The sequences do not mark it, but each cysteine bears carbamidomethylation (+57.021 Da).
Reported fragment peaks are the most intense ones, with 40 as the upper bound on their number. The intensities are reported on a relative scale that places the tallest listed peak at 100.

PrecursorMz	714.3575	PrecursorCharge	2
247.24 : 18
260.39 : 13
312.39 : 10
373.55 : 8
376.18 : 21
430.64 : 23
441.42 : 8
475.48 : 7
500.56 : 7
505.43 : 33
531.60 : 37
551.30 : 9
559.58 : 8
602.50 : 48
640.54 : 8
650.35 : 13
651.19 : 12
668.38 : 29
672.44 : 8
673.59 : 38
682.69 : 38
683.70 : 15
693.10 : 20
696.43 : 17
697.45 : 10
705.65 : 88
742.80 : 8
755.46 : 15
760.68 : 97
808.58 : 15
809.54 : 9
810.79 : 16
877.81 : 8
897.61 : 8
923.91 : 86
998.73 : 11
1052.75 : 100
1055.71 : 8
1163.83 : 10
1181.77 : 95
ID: M(ox)VEEYSAATGILK, very high, 99%
Molecular formula: C62H102N14O22S | Theoretical neutral mass: 1426.7014 Da | Matched intensity: 81% | Backbone bonds with an ion: 10 of 12 | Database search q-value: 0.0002 | Neutral mass: 1426.700 Da | Stretches of unproven order: M1-V2, L12-K13
Fragment matches:
247.24 → b2
260.39 → y2
373.55 → y3
376.18 → b3
430.64 → y4
505.43 → b4
531.60 → y5
602.50 → y6
640.54 → a5
650.35 → b5-H2O
668.38 → b5
673.59 → y7
705.65 → parent-H2O²⁺
742.80 → y8-H2O
755.46 → b6
760.68 → y8
808.58 → b7-H2O
809.54 → b7-H2O M+1
897.61 → b8
923.91 → y9
998.73 → b9
1052.75 → y10
1055.71 → b10
1163.83 → y11-H2O
1181.77 → y11

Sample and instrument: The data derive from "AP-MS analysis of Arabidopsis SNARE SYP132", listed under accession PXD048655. The sample derives from Arabidopsis thaliana. Sample conditions: material: plasma membrane fraction, GFP-trap co-immunoprecipitate. Cleaved with trypsin. Spectra from LTQ Orbitrap Elite, fragmentation method CID. Fragment masses are of low resolution, good to about 0.5 m/z.